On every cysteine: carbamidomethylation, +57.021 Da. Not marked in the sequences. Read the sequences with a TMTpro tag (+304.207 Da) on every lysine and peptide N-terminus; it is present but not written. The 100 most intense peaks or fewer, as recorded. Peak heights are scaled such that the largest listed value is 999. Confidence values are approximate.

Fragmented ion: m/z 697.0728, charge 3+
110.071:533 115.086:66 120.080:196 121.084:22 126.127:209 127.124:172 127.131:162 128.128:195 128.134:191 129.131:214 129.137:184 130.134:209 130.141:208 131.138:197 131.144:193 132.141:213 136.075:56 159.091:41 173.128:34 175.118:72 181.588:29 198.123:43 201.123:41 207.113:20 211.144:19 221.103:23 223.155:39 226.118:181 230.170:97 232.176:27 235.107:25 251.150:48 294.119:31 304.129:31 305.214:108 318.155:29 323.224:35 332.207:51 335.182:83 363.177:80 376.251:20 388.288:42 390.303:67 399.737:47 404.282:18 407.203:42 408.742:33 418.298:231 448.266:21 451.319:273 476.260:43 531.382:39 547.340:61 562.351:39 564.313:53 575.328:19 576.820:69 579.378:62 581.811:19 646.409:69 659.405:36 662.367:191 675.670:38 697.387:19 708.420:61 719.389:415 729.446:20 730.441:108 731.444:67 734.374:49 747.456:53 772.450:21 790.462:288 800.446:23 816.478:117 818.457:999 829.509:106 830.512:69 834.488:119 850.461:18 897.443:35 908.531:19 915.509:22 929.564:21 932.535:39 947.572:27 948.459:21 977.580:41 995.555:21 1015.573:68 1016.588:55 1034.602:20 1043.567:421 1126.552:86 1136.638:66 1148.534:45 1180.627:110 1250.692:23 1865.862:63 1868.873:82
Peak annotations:
* 451.319 = y(1) +K
* 579.378 = y(2) +Q
* 708.420 = y(3) +E
* 908.531 = y(5) +SL
* 418.298 = b(1) +L
* 531.382 = b(2) +L
* 646.409 = b(3) +D
* 747.456 = b(4) +T
* 834.488 = b(5) +S
* 947.572 = b(6) +I
* 1034.602 = b(7) +S
* 562.351 = y(2)-17
* 729.446 = b(4)-18
* 816.478 = b(5)-18
* 929.564 = b(6)-18
* 1250.692 = b(9)-18
* 390.303 = a(1)
* 120.080 = Imm-F
* 305.214 = intact tag
* 126.127 = reporter ion
* 127.124 = reporter ion
* 127.131 = reporter ion
* 128.128 = reporter ion
* 128.134 = reporter ion
* 129.131 = reporter ion
* 129.137 = reporter ion
* 130.134 = reporter ion
* 130.141 = reporter ion
* 131.138 = reporter ion
* 131.144 = reporter ion
* 132.141 = reporter ion
* 121.084 = Imm-F isotope
Top candidate: LLDTSISFSLEQK (99%)
Mods: only the fixed ones | Chemical formula: C82[13C]14H159N17[15N]4O29 | Precursor mass error: +0.1 ppm | Cleavages seen: 11 of 12 | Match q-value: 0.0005 | Source protein: ER membrane protein complex subunit 1 (Emc1, Q8C7X2) | Protein positions: 387-399 | Organism: Mus musculus | Precursor neutral mass: 2088.197 Da

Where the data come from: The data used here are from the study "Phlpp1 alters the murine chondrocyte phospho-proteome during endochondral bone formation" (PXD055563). Sample: Mus musculus. The digesting enzyme was trypsin. Instrument for these spectra: Orbitrap Fusion Lumos.